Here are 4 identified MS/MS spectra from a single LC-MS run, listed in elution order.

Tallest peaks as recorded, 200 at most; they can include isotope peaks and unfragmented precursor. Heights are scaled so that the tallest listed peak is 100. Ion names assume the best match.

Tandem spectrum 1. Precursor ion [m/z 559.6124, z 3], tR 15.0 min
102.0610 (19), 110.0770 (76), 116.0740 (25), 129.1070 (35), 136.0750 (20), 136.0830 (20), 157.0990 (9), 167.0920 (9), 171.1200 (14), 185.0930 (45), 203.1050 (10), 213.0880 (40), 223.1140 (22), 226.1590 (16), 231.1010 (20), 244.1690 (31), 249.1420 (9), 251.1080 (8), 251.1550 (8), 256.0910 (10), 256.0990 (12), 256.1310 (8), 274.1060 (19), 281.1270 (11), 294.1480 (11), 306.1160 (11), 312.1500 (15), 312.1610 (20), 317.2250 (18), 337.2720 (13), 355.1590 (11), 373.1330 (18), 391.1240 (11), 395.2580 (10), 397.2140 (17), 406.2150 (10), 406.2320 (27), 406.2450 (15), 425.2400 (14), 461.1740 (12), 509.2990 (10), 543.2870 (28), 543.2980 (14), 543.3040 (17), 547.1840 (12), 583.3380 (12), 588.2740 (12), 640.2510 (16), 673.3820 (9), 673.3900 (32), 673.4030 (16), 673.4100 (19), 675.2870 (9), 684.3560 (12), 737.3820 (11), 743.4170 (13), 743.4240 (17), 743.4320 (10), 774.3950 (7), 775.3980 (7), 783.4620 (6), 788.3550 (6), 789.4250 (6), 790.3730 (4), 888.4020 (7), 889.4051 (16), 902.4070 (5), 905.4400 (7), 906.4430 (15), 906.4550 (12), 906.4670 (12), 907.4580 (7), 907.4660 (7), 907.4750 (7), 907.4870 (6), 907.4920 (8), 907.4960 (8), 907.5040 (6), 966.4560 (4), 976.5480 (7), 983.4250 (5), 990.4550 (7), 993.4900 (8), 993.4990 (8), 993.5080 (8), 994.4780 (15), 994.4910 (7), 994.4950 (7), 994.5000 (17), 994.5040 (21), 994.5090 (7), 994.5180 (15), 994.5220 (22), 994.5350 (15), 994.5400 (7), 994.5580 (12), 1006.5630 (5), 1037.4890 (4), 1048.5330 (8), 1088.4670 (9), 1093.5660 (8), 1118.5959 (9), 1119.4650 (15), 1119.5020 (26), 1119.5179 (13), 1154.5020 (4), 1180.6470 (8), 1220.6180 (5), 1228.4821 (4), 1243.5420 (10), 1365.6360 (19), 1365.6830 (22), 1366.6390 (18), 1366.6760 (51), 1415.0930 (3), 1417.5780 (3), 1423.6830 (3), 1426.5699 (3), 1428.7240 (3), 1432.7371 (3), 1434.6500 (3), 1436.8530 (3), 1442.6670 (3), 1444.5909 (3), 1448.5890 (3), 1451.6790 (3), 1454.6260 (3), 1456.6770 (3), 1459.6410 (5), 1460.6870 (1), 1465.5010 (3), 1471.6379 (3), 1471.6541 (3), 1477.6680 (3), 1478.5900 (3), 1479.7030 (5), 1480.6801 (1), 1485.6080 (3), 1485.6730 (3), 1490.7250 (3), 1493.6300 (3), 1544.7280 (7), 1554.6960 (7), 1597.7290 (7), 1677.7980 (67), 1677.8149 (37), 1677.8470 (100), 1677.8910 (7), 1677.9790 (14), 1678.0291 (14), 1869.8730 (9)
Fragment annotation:
m/z 406.2320: y4
m/z 543.2870: y5
m/z 743.4170: y7
m/z 906.4670: y8
m/z 993.4990: y9
m/z 1365.6830: y13
m/z 213.0880: b2
m/z 312.1500: b3
m/z 294.1480: b3-H2O
m/z 185.0930: a2
m/z 136.0750: imm. Y
m/z 907.4660: y8 iso1
m/z 907.4750: y8 iso1
Interpretation: DPVGESVSYSIHSTAK [good]
Chemical formula: C72H113N19O27
Stretches of unproven order: D1-P2, G4-V7, S10-I11, S13-K16

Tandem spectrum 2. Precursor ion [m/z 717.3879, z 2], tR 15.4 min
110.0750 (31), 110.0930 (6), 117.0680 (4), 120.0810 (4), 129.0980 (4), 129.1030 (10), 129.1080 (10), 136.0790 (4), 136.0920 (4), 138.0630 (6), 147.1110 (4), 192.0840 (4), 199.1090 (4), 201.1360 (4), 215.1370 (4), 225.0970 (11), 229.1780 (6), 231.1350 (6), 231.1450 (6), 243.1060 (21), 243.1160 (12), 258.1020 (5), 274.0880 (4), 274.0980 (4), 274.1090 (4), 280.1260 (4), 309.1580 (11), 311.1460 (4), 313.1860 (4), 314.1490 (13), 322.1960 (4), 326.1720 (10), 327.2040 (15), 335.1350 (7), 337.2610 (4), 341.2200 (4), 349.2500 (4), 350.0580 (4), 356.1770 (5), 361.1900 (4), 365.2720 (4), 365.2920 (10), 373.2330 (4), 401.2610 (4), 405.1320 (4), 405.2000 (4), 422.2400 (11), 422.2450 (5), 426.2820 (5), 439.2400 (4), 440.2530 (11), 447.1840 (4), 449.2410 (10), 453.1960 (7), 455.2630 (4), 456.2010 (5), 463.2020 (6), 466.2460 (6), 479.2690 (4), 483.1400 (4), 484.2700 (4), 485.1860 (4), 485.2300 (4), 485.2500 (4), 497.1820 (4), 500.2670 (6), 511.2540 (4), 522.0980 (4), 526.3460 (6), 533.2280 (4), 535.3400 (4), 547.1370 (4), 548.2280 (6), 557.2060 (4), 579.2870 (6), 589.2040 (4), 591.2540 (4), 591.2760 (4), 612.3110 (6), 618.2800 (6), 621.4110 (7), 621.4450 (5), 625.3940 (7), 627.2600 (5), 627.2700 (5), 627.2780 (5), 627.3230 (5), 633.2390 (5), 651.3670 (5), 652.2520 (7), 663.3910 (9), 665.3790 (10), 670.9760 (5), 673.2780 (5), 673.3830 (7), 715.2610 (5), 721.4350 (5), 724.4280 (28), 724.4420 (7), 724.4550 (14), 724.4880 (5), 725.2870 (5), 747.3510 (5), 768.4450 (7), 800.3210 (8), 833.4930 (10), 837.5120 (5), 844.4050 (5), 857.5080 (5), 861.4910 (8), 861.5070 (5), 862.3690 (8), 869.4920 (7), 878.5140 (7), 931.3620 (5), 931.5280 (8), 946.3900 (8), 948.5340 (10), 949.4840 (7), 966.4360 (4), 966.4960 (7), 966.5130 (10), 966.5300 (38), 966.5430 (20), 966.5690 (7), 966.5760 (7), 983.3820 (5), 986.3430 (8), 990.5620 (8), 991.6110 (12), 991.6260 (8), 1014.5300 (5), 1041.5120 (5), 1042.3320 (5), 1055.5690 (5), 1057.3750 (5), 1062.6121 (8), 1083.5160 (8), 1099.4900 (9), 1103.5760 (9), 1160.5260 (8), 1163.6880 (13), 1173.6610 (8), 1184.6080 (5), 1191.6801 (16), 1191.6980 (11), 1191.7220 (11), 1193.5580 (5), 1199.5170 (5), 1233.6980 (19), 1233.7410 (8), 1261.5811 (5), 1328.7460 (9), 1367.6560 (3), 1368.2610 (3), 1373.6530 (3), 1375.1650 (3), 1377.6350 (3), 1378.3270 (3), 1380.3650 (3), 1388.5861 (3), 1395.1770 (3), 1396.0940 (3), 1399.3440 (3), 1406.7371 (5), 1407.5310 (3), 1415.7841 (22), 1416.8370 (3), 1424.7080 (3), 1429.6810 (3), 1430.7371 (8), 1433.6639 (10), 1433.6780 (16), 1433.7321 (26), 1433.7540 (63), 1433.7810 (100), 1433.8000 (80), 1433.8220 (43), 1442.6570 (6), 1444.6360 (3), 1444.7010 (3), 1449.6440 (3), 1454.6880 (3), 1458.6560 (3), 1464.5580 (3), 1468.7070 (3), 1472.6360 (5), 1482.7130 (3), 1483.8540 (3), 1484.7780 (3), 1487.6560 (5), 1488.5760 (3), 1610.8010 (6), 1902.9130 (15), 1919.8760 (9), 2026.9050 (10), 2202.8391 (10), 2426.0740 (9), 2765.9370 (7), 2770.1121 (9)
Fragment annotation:
m/z 243.1060: y2
m/z 314.1490: y3
m/z 768.4450: y7
m/z 869.4920: y8
m/z 966.5430: y9
m/z 1233.6980: y12
m/z 1191.6801: b12
m/z 1328.7460: b13
m/z 225.0970: y2-H2O
m/z 948.5340: y9-H2O
m/z 1062.6121: y10-NH3
m/z 1173.6610: b12-H2O
m/z 1163.6880: a12
m/z 1433.7810: precursor
m/z 110.0750: imm. H
Interpretation: EAGPLPTKVNLAHS [good]
Chemical formula: C63H104N18O20
Stretches of unproven order: E1-A2, G3-L5, K8-L11

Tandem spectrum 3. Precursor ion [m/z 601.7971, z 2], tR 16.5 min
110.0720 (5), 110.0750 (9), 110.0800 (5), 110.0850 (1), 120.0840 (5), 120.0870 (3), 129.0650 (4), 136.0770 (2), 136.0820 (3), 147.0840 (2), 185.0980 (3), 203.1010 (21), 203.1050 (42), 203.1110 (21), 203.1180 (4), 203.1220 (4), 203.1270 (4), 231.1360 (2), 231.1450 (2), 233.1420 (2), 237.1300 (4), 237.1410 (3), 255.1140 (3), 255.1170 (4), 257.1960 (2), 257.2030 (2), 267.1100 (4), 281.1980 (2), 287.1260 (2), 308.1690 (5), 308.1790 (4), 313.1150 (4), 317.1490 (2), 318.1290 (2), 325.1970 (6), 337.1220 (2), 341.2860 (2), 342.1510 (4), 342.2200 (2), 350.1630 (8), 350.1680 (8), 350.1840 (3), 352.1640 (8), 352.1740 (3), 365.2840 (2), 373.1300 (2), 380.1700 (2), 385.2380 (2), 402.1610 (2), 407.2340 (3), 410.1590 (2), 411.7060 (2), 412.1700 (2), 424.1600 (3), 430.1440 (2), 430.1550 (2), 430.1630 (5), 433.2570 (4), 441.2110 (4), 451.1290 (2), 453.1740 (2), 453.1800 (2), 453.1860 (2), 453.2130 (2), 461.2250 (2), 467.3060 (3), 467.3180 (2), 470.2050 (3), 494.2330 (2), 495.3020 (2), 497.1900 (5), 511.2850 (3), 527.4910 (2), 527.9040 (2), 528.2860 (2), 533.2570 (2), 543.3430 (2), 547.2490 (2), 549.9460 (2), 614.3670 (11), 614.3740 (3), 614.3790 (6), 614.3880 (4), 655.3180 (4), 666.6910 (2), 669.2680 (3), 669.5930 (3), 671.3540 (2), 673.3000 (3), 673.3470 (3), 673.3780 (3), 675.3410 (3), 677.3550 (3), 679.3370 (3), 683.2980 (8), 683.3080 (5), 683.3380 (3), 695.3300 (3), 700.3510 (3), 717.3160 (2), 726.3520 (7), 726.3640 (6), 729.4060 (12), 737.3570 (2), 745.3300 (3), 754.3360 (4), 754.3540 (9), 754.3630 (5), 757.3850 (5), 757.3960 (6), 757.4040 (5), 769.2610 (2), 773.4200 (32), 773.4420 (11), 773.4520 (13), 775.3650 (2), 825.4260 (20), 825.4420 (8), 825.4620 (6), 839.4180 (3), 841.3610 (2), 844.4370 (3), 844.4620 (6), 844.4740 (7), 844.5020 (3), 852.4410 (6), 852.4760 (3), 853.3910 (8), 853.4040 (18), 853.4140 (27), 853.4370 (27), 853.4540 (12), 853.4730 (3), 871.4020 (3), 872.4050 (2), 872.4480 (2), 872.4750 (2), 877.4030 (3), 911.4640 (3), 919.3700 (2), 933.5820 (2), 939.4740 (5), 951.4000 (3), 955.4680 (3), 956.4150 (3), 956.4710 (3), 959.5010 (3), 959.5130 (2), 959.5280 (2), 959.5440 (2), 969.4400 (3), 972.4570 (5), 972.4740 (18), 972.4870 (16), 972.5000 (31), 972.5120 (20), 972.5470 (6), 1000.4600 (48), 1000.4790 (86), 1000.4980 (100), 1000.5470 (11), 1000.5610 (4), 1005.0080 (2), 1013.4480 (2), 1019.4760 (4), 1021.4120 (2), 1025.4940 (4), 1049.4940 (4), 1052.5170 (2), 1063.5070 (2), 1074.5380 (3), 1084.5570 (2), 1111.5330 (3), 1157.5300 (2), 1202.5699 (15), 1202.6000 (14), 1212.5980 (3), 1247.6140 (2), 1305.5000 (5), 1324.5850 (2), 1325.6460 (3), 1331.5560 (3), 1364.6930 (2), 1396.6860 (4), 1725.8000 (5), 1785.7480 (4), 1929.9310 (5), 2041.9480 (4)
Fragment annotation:
m/z 203.1010: y2
m/z 350.1680: y3
m/z 773.4200: y7
m/z 844.4620: y8
m/z 959.5010: y9
m/z 1074.5380: y10
m/z 129.0650: b2
m/z 430.1630: b5
m/z 683.3080: b7
m/z 342.1510: b7++
m/z 754.3540: b8
m/z 853.4140: b9
m/z 1000.4790: b10
m/z 402.1610: a5
m/z 726.3520: a8
m/z 972.4870: a10
m/z 1202.5699: precursor
m/z 325.1970: APR internal
Interpretation: AGDDAPRAVFPS [firm]
Chemical formula: C52H79N15O18
Stretches of unproven order: A1-G2, P6-R7, P11-S12

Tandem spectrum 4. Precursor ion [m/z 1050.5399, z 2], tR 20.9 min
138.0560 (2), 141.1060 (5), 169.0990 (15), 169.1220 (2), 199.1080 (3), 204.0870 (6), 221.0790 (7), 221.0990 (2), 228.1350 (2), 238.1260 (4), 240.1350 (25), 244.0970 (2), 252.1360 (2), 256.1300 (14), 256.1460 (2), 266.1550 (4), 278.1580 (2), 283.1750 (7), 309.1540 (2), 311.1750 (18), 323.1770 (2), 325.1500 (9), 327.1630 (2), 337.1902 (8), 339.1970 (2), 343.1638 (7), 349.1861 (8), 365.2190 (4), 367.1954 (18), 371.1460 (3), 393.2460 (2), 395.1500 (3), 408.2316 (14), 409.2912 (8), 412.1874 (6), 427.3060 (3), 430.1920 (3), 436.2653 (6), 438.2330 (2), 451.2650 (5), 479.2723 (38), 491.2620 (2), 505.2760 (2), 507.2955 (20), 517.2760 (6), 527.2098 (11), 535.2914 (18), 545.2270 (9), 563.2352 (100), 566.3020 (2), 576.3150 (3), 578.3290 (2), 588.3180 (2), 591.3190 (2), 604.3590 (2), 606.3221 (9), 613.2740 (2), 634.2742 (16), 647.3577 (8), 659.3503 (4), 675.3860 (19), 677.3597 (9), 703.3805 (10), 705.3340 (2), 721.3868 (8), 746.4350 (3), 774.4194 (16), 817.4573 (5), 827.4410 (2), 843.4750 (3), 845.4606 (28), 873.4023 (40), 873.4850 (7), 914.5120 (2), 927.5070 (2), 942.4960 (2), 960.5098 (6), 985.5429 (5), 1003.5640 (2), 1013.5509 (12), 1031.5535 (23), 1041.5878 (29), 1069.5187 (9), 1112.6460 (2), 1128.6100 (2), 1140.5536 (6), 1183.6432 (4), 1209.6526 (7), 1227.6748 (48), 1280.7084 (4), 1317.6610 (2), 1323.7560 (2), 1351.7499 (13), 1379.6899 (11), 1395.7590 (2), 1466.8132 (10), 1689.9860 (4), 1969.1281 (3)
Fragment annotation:
m/z 221.0790: y2
m/z 395.1500: y4
m/z 563.2352: y6
m/z 634.2742: y7
m/z 873.4023: y10
m/z 1069.5187: y12
m/z 1140.5536: y13
m/z 1379.6899: y16
m/z 721.3868: b8
m/z 960.5098: b11
m/z 1031.5535: b12
m/z 1128.6100: b13
m/z 1227.6748: b14
m/z 1395.7590: b16
m/z 1466.8132: b17
m/z 545.2270: y6-H2O
m/z 169.0990: b2-H2O
m/z 266.1550: b3-H2O
m/z 337.1902: b4-H2O
m/z 535.2914: b6-H2O
m/z 703.3805: b8-H2O
m/z 942.4960: b11-H2O
m/z 1013.5509: b12-H2O
m/z 1209.6526: b14-H2O
m/z 1003.5640: a12
m/z 199.1080: PT internal
m/z 240.1350: APA internal
m/z 256.1300: PAS internal
m/z 311.1750: APAA internal
m/z 343.1638: PASS internal
m/z 365.2190: VPAP internal
m/z 430.1920: PASSS internal
m/z 507.2955: PAAAPV internal
Interpretation: SVPAPTPAPAAAPVPAAAPASSSD [good]
Chemical formula: C92H146N24O32
Stretches of unproven order: S1-A8, P9-A11, P15-A16, P19-A20, S23-D24

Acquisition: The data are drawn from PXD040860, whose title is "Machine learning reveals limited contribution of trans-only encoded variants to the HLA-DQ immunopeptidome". Species of origin: Homo sapiens. The sample: run type: fraction series; strain: IHW09100; material: HLA-homozygous B lymphoblastoid cells; medium: RPMI with 15% fetal bovine serum and sodium pyruvate; extract: HLA-DQ-bound peptides (SPVL3 antibody affinity eluate); fraction: RP-HPLC fraction 18. Digestion enzyme: none used. Spectrometer: TripleTOF 5600.